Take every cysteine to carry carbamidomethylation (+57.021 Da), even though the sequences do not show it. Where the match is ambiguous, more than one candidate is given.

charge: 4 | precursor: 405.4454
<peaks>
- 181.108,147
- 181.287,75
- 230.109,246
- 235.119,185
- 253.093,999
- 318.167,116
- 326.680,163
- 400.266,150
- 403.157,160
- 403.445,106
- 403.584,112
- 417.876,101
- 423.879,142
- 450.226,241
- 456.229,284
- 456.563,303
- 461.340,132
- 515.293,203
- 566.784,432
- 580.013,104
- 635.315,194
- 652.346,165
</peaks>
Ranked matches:
  HDPHSQQHHDRPK, probability 0.99
Precursor error: +1.0 ppm; Backbone bonds with an ion: 6 of 12; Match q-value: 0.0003; Protein match: Uncharacterized protein (RvY_16514-1, A0A1D1W325); Taxon: Ramazzottius varieornatus; Neutral mass: 1617.752 Da
Peak annotations:
<peaks>
- 181.108,147 ?
- 181.287,75 ?
- 230.109,246 ?
- 235.119,185 internal-PH
- 253.093,999 b2
- 318.167,116 y5-NH3(2+)
- 326.680,163 y5(2+)
- 400.266,150 y3
- 403.157,160 ?
- 403.445,106 ?
- 403.584,112 ?
- 417.876,101 ?
- 423.879,142 y10(3+)
- 450.226,241 ?
- 456.229,284 y11(3+)
- 456.563,303 y11(3+) isotope
- 461.340,132 ?
- 515.293,203 y4
- 566.784,432 y9(2+)
- 580.013,104 ?
- 635.315,194 y10(2+)
- 652.346,165 y5
</peaks>

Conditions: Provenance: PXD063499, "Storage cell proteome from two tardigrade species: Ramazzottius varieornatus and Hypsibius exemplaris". The study covers Ramazzottius varieornatus and Hypsibius exemplaris. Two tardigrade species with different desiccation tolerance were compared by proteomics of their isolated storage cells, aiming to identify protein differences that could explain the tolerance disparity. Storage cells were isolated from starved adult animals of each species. The sample: material: storage cells; treatment: starved 48 h. Proteolysis: trypsin. For these measurements the instrument was Orbitrap Exploris 480 and fragmentation was done by HCD.